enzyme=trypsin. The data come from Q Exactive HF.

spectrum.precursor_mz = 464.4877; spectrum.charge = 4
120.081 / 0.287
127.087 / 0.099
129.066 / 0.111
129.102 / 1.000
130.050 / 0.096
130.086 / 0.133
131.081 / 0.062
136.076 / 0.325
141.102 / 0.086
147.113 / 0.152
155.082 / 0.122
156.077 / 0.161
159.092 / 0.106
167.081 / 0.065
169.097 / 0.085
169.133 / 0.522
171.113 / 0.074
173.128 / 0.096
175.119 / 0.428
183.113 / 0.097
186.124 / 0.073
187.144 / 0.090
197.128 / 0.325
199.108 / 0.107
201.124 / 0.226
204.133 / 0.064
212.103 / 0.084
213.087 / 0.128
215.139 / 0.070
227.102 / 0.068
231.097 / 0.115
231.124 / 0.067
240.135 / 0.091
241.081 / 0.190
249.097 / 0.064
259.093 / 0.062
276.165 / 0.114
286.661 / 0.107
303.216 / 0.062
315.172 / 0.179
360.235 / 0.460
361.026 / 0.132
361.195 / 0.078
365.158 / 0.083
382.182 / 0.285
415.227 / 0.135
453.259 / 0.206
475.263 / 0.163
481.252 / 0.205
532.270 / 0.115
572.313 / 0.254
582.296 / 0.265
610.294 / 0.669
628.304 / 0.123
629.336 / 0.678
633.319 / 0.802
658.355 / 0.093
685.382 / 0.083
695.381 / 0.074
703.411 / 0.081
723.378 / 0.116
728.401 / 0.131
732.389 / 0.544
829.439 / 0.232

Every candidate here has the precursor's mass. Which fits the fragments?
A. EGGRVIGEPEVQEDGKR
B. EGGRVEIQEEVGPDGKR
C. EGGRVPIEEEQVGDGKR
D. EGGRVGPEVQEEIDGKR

Answer: B
The counts of b and y ions that match are 5 for A, 11 for B, 5 for C and 5 for D.

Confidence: 99%
Marked peaks: 159.092 -> y4+++; 175.119 -> y1+; 286.661 -> y5++; 303.216 -> y2+; 315.172 -> y6++; 360.235 -> y3+; 382.182 -> b4-H2O+; 475.263 -> y4+; 481.252 -> b5-H2O+; 572.313 -> y5+; 610.294 -> b6-H2O+; 628.304 -> b6+; 629.336 -> y6+; 723.378 -> b7-H2O+; 728.401 -> y7+